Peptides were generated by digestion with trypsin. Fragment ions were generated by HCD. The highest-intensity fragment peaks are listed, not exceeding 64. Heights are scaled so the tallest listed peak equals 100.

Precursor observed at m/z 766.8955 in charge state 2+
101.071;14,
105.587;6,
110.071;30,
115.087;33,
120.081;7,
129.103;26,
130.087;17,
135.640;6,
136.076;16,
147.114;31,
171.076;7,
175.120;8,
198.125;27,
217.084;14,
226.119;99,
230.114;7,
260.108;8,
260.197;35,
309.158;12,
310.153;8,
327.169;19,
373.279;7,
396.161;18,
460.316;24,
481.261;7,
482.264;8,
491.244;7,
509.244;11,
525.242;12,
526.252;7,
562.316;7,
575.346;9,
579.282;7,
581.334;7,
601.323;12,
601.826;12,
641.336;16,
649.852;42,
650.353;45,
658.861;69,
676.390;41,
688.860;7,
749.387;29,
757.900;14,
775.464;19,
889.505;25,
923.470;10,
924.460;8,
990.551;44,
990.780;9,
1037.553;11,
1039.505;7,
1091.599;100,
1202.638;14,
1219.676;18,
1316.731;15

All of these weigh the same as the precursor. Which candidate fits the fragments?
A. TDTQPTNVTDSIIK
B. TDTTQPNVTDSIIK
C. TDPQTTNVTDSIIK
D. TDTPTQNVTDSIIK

Answer: C
b and y ions with a match: 12 for A, 11 for B, 14 for C and 11 for D.

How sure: confident
Fragment annotation: 101.07: imm. Q; 129.10: y1-18; 130.09: y1-17; 147.11: y1; 198.13: PQ-28 internal; 217.08: b2; 226.12: PQ internal; 230.11: QT internal; 260.20: y2; 309.16: PQT-18 internal; 327.17: PQT internal; 373.28: y3; 460.32: y4; 525.24: b5-18; 575.35: y5; 601.32: y11-18(2+); 601.83: y11-17(2+); 649.85: y12-18(2+); 650.35: y12-17(2+); 658.86: y12(2+); 676.39: y6; 757.90: p-18(2+); 775.46: y7; 889.51: y8; 990.55: y9; 1091.60: y10; 1202.64: y11-17; 1219.68: y11; 1316.73: y12